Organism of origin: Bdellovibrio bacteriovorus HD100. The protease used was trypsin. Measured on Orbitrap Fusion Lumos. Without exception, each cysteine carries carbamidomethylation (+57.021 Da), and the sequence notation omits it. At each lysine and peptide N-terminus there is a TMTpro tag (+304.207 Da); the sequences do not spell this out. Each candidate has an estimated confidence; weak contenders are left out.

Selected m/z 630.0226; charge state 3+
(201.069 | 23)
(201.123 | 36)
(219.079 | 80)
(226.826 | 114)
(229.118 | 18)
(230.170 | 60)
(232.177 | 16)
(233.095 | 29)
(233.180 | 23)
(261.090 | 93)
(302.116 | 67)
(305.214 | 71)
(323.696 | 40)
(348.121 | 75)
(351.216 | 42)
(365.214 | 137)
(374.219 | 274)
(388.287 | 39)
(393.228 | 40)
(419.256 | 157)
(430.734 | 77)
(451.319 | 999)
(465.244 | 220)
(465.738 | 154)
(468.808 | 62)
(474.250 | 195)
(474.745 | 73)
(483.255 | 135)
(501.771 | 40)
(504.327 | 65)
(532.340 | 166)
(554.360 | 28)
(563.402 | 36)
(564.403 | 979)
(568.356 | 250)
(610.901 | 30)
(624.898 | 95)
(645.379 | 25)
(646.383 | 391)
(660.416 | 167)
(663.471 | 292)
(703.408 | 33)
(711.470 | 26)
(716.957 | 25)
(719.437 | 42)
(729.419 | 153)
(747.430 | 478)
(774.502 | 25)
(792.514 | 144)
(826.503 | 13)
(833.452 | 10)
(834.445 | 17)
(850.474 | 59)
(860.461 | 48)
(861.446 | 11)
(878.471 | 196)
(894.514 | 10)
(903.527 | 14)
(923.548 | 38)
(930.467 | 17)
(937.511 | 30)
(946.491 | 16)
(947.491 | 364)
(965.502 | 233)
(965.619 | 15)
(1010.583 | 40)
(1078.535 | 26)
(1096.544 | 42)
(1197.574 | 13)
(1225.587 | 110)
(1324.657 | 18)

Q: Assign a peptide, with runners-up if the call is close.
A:
1. NLNTMSMEVIK (0.99)

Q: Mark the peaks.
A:
451.319	y1
564.403	y2
663.471	y3
792.514	y4
923.548	y5
1010.583	y6
419.256	b1
532.340	b2
646.383	b3
747.430	b4
878.471	b5
965.502	b6
1096.544	b7
1225.587	b8
1324.657	b9
774.502	y4-H2O
729.419	b4-H2O
860.461	b5-H2O
861.446	b5-NH3
947.491	b6-H2O
1078.535	b7-H2O
719.437	a4
850.474	a5
937.511	a6
201.069	int MS-H2O
201.123	int EV-CO
219.079	int MS
229.118	int EV
233.095	int TM
261.090	int ME
348.121	int SME
305.214	cleaved tag